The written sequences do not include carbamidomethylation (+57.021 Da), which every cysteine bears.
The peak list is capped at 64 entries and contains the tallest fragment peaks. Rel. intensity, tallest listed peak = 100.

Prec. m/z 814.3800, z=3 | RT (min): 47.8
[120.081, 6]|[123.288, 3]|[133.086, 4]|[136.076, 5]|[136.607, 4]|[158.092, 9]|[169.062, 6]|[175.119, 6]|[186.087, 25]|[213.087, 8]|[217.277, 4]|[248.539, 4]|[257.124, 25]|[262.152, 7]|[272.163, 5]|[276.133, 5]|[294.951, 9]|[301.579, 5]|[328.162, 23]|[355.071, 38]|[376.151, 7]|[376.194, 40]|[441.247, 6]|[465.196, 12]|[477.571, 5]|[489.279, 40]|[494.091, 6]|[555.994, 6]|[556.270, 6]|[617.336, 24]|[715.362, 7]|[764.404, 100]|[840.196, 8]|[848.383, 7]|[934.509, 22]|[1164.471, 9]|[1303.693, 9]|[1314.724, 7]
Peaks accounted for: y(1) at 175.119, y(2) at 262.152, y(3) at 376.194, y(4) at 489.279, y(5) at 617.336, y(6) at 764.404, y(8) at 934.509, b(2) at 186.087, b(3) at 257.124, b(4) at 328.162, b(5) at 441.247, b(6) at 556.270, b(8) at 848.383, b(2)-NH3 at 169.062, a(2) at 158.092, FQ internal at 276.133, Imm-F at 120.081, Imm-Y at 136.076
Putative peptide: NAAALDYEADGSTNNGIFQINSR
Certainty: very high, 99%
Modifications: none; Elemental formula: C102H157N31O39; Calculated mass: 2440.1255 Da; Source protein: Sperm acrosome membrane-associated protein 3 (SPACA3, Q8IXA5); Neutral mass: 2440.118 Da

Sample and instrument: The sample was obtained from Homo sapiens. The data were collected using HCD fragmentation.